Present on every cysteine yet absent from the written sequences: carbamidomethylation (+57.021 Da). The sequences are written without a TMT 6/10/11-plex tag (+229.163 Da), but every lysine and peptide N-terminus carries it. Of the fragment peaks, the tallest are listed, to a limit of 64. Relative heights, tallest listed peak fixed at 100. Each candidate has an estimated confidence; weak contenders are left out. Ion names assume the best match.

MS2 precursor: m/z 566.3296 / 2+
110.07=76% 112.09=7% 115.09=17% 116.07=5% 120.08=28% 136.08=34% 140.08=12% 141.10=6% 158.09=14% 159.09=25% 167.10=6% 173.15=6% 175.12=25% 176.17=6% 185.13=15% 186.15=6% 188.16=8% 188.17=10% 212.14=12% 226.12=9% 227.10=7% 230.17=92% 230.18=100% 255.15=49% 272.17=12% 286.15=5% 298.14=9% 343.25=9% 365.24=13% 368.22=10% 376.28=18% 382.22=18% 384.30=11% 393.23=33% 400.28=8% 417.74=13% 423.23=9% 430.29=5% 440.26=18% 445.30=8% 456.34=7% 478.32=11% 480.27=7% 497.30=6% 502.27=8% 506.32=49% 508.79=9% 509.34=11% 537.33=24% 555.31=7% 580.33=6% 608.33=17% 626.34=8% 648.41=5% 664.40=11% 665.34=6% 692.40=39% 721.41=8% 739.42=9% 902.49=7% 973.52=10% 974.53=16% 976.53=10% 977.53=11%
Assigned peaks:
- 175.12: y1
- 272.17: y2
- 440.26: y4
- 626.34: y5
- 739.42: y6
- 393.23: b1
- 506.32: b2
- 692.40: b3
- 158.09: y1-NH3
- 255.15: y2-NH3
- 423.23: y4-NH3
- 365.24: a1
- 478.32: a2
- 664.40: a3
- 112.09: imm(R-NH3)
- 136.08: imm(Y)
- 159.09: imm(W)
- 230.17: whole tag
Likeliest peptide: YLWPAPR
Chance of being right: 0.98
Monoisotopic mass: 1130.6440 Da | Precursor error: +0.6 ppm | Intensity explained: 43% | Bonds covered: 5 of 6 | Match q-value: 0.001 | Protein's organism: Homo sapiens | Observed mass: 1130.645 Da

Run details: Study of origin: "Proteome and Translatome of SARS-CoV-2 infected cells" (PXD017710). Organism(s): Homo sapiens. Conditions of this sample: run type: fraction series; material: cells; fraction: 7. Digestion of the proteins employed trypsin. Acquisition details: instrument Q Exactive HF, fragmentation HCD.